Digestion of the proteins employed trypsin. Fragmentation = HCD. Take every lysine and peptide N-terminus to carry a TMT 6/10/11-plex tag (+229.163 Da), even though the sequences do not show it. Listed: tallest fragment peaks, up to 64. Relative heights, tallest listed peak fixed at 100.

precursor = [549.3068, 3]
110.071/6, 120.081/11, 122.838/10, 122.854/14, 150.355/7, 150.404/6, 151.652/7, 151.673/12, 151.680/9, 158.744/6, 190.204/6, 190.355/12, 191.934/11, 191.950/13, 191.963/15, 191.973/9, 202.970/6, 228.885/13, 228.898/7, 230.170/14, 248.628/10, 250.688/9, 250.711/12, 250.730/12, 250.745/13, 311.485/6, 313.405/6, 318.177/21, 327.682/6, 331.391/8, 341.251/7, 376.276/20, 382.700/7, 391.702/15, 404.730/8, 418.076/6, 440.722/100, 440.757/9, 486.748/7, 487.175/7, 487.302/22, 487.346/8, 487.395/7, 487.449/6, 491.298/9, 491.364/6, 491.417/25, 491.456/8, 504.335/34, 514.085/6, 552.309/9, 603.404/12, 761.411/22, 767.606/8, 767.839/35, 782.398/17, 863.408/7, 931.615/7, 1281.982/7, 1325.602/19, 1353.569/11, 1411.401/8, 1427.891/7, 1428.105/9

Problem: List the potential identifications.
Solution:
  HGQTEFNVQK [very high, 99%]

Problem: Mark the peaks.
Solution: 110.071 (imm(H)) | 120.081 (imm(F)) | 230.170 (cleaved tag) | 318.177 (b4-H2O(2+)) | 376.276 (y1) | 382.700 (b5-H2O(2+)) | 391.702 (b5(2+)) | 487.302 (y2-NH3) | 504.335 (y2) | 552.309 (b3) | 603.404 (y3) | 782.398 (b5)

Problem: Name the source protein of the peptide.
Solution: Histidine phosphatase family protein (HWN39_07175, A0A7Y7UIR1), residues 9 to 18 (not unique: other genes encoding it, 2).

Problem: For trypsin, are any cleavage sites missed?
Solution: None were missed.